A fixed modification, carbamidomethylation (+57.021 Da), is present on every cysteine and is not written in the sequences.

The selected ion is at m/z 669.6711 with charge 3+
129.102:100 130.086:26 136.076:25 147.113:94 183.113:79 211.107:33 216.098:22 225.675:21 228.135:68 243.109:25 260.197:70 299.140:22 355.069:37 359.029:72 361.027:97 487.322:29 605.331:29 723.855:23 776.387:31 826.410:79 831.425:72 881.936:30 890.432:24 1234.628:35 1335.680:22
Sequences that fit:
1. LNQTNTTSSTKNDDNILK, probability 90%
Explained intensity: 63%
Cleavages seen: 8 of 17
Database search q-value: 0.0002
Precursor neutral mass: 2005.991 Da
Order not fixed by the main ion series: L1-N2, T4-T6, S8-K11, N12-D14, N15-I16
Labelled peaks: {"129.10": "y1-H2O+", "147.11": "y1+", "826.41": "y15++", "831.43": "y7+", "260.20": "y2+", "228.14": "b2+", "1234.63": "y11+", "211.11": "b2-NH3+", "881.94": "y16-NH3++", "487.32": "y4+", "130.09": "y1-NH3+", "243.11": "internal-NQ", "890.43": "y16++", "216.10": "internal-TN", "1335.68": "y12+"}

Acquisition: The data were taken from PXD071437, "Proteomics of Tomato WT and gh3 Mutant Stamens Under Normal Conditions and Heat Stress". Sample from Solanum lycopersicum. Recorded for this sample: strain: Micro-Tom; material: stamens from 10 mm floral buds. Peptides were generated by digestion with trypsin. Run on Q Exactive.